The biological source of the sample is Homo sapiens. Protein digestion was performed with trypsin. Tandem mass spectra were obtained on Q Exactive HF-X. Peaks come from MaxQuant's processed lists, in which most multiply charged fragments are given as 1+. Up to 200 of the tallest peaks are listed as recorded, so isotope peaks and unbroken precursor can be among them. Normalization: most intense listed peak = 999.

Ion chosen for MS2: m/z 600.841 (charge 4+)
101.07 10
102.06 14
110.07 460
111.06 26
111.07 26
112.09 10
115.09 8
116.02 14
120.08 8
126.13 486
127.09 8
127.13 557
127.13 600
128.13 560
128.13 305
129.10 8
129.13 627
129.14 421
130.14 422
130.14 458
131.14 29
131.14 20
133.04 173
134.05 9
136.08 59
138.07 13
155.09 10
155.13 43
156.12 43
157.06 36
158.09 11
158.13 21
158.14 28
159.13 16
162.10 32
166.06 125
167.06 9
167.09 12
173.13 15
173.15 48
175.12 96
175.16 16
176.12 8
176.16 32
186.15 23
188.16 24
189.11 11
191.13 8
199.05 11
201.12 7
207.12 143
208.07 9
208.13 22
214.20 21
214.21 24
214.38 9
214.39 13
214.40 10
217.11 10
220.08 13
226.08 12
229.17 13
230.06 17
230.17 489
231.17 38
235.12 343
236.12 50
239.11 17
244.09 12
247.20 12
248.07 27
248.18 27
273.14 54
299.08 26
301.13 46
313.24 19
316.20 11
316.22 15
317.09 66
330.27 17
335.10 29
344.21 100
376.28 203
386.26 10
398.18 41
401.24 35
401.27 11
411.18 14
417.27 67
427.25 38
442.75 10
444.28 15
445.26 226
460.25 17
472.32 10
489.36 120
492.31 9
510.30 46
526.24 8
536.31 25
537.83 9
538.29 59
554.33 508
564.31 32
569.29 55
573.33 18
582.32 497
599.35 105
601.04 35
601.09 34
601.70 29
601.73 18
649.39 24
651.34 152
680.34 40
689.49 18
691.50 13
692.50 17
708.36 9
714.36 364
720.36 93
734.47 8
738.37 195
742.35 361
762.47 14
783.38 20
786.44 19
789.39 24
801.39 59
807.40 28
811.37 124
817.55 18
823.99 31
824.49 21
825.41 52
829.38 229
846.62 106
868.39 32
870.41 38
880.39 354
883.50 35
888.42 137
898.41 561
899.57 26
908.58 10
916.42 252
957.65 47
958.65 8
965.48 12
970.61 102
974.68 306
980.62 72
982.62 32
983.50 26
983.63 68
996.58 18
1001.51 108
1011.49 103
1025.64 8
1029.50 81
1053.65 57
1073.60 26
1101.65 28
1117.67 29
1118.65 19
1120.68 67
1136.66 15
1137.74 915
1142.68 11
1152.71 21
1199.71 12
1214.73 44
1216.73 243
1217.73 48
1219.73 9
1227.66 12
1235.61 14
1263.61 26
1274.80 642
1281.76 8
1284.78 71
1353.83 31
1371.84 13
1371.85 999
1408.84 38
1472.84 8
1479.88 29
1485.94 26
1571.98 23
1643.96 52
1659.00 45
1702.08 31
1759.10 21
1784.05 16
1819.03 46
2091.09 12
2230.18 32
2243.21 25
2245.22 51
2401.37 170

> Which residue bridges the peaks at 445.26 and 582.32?
The distance between the peaks is 137.06, which fits the residue mass of histidine (H), 137.06.

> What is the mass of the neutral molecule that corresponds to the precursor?
Neutral mass = 4 × (m/z − 1.00728) = 2399.335 Da.

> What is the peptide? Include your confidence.
(tmt)-NTHC(cam)SSLPHYQK(tmt)LK(tmt) (0.99)

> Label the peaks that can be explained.
y1 at 376.28; y2 at 489.36; y3 at 846.62; y4 at 974.68; y5 at 1137.74; y6 at 1274.80; y7 at 1371.85; y9 at 1571.98; y10 at 1659.00; y11 at 1819.03; b1 at 344.21; b2 at 445.26; b3 at 582.32; b4 at 742.35; b5 at 829.38; b6 at 916.42; b7 at 1029.50; b9 at 1263.61; y4-NH3 at 957.65; b2-H2O at 427.25; b3-H2O at 564.31; b5-H2O at 811.37; b6-H2O at 898.41; b7-H2O at 1011.49; a1 at 316.22; a2 at 417.27; a3 at 554.33; a4 at 714.36; a5 at 801.39; a6 at 888.42; a7 at 1001.51; a9 at 1235.61; SL-CO internal at 173.13; SL internal at 201.12; PH-CO internal at 207.12; C(cam)S-CO internal at 220.08; C(cam)S-H2O internal at 230.06; PH internal at 235.12; TH internal at 239.11; C(cam)S internal at 248.07; HY-CO internal at 273.14; HY internal at 301.13; C(cam)SS-H2O internal at 317.09; C(cam)SS internal at 335.10; PHY internal at 398.18; PHYQ internal at 526.24; YQK(tmt) internal at 649.39; YQK(tmt)L internal at 762.47; HYQK(tmt) internal at 786.44; PHYQK(tmt) internal at 883.50; PHYQK(tmt)L internal at 996.58; Q immonium at 101.07; H immonium at 110.07; C(cam) immonium at 133.04; Y immonium at 136.08; tag ion at 230.17; tag reporter at 126.13; tag reporter at 127.13; tag reporter at 127.13; tag reporter at 128.13; tag reporter at 128.13; tag reporter at 129.13; tag reporter at 129.14; tag reporter at 130.14; tag reporter at 130.14; tag reporter at 131.14; tag reporter at 131.14; H immonium 13C at 111.07; C(cam) immonium 13C at 134.05; PH-CO internal 13C at 208.13; tag ion 13C at 231.17; PH internal 13C at 236.12; y4-NH3 13C at 958.65

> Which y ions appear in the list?
y1, y2, y3, y4, y5, y6, y7, y9, y10 and y11.

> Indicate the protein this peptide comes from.
Matrin-3 (MATR3, P43243), residues 818 to 831.

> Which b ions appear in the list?
b1, b2, b3, b4, b5, b6, b7 and b9.

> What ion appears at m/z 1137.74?
The ion at m/z 1137.74 is y5, corresponding to the last 5 residues (YQKLK), charge 1+.